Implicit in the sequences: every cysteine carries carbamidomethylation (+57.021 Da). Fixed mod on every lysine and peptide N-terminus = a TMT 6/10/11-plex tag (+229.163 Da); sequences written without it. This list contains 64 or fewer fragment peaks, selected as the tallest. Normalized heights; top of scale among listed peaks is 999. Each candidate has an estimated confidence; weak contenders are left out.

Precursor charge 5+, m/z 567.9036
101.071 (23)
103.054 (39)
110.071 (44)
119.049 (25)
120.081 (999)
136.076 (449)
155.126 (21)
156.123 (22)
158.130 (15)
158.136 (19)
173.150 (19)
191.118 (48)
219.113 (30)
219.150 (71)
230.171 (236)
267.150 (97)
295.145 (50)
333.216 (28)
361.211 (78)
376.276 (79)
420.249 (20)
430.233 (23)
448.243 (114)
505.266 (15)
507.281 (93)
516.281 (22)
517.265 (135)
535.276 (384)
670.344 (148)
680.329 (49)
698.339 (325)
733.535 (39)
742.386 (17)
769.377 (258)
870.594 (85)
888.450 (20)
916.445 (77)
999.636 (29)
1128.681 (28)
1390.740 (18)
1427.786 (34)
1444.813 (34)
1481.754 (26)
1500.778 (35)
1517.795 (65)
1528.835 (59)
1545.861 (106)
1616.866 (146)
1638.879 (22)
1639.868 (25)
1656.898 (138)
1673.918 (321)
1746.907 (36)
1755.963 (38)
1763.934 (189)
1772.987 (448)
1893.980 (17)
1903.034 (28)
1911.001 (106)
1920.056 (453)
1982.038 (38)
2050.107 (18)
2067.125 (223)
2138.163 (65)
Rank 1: MSSYAFFVQTCREEHKK
Certainty: 99%
Elemental formula: C118[13C]12H202N29[15N]3O34S2 | Cleavages seen: 15 of 16 | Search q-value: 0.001
Identified fragments:
376.276: y_1
733.535: y_2
870.594: y_3
999.636: y_4
1128.681: y_5
1444.813: y_7
1545.861: y_8
1673.918: y_9
1772.987: y_10
1920.056: y_11
2067.125: y_12
2138.163: y_13
361.211: b_1
448.243: b_2
535.276: b_3
698.339: b_4
769.377: b_5
916.445: b_6
1427.786: y_7-17
1528.835: y_8-17
1656.898: y_9-17
1755.963: y_10-17
1903.034: y_11-17
2050.107: y_12-17
430.233: b_2-18
517.265: b_3-18
680.329: b_4-18
333.216: a_1
420.249: a_2
507.281: a_3
670.344: a_4
888.450: a_6
191.118: internal AF-28
219.113: internal AF
267.150: internal FF-28
295.145: internal FF
101.071: immonium Q
110.071: immonium H
120.081: immonium F
136.076: immonium Y
230.171: cleaved tag

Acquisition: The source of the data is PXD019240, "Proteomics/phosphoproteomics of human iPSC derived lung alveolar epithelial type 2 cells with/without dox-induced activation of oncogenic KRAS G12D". The sample analysed here came from Homo sapiens. Tryptic digestion, TMT 10-plex labelling of eight samples, pooling, basic reversed-phase HPLC into 12 fractions; each fraction analysed directly for proteome and after phosphopeptide enrichment; HCD on Q Exactive HF-X; MaxQuant/Andromeda peak lists. The sample: strain: iPSC line with NKX2-1 GFP and SFTPC tdTomato reporters; material: iPSC-derived alveolar epithelial type 2 cells; genotype: doxycycline-inducible KRAS G12D in AAVS1; extract: whole proteome; tmt mix: doxycycline vs vehicle. Digestion was done with trypsin. Measured on Q Exactive HF-X. Peaks come from MaxQuant's processed lists, in which most multiply charged fragments are given as 1+.